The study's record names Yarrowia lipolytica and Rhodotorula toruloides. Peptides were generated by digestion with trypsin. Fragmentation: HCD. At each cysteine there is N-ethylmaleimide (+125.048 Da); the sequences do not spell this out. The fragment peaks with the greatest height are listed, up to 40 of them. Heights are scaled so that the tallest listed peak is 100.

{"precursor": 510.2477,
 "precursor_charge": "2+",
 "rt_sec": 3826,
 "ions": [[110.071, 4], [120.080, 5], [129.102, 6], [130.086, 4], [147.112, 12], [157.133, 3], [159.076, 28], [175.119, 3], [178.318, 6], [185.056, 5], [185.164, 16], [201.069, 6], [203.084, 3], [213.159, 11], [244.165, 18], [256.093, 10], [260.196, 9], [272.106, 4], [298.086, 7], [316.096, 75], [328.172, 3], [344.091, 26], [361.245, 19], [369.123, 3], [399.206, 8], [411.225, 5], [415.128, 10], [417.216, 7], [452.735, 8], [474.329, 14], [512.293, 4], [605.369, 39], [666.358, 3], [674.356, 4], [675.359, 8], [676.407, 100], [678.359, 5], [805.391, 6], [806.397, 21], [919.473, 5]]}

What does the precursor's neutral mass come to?
Neutral mass = 2 × (m/z − 1.00728) = 1018.481 Da.

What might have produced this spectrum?
DCAMITIK 99%

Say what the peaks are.
676.41: y_6 | 316.10: a_2 | 605.37: y_5 | 344.09: b_2 | 361.25: y_3 | 474.33: y_4 | 147.11: y_1 | 415.13: b_3 | 260.20: y_2 | 452.74: y_7^2+ | 417.22: AMIT internal | 129.10: y_1-18 | 130.09: y_1-17 | 203.08: AM internal

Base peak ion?
You are looking at y_6 at m/z 676.407, which corresponds to the last 6 residues (AMITIK), charge 1+.

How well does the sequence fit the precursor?
Calculation gives m/z 510.2486, hence an error of -1.9 ppm.

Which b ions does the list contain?
b2 and b3.